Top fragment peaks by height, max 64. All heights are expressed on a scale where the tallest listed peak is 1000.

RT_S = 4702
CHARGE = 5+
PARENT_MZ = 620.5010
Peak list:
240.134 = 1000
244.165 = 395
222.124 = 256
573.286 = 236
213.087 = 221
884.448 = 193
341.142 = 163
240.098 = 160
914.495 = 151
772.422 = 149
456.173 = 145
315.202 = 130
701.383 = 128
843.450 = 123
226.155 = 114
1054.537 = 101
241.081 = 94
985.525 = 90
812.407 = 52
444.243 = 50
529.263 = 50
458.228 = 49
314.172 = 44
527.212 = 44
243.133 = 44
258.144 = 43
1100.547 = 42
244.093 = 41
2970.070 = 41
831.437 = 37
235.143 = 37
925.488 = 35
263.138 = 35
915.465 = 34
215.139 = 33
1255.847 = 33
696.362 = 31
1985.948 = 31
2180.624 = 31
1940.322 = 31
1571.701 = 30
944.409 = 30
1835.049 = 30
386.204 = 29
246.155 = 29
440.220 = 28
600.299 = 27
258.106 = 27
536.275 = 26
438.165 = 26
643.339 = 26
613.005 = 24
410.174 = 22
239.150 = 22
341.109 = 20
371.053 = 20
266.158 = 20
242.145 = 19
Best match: EKPDQDAEGKAEEKEGEKDAAAAKEEAPK
Assignment confidence: probable
Elemental formula: C128H208N36O53
Precursor error: -0.0 ppm
Intensity explained: 66%
Bonds covered: 11 of 28
Organism: Homo sapiens
Order not fixed by the main ion series: E1-K2, P3-K18, P28-K29
Matched peaks: 244.165 (y2), 315.202 (y3), 444.243 (y4), 573.286 (y5), 701.383 (y6), 772.422 (y7), 843.450 (y8), 914.495 (y9), 985.525 (y10), 1100.547 (y11), 258.144 (b2), 226.155 (y2-H2O), 240.134 (b2-H2O), 213.087 (internal PD), 240.098 (internal AEG-H2O), 244.093 (internal DQ), 258.106 (internal AEG), 341.142 (internal PDQ), 386.204 (internal AEGK), 456.173 (internal PDQD)

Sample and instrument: Species: Homo sapiens. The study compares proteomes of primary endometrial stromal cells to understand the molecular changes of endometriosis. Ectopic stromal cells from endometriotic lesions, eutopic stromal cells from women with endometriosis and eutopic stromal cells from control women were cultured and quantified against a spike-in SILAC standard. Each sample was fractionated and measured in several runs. Conditions of this sample: method: SILAC spike-in standard, Q Exactive LC-MS/MS. The proteins had been digested by trypsin. Fragmentation technique: HCD.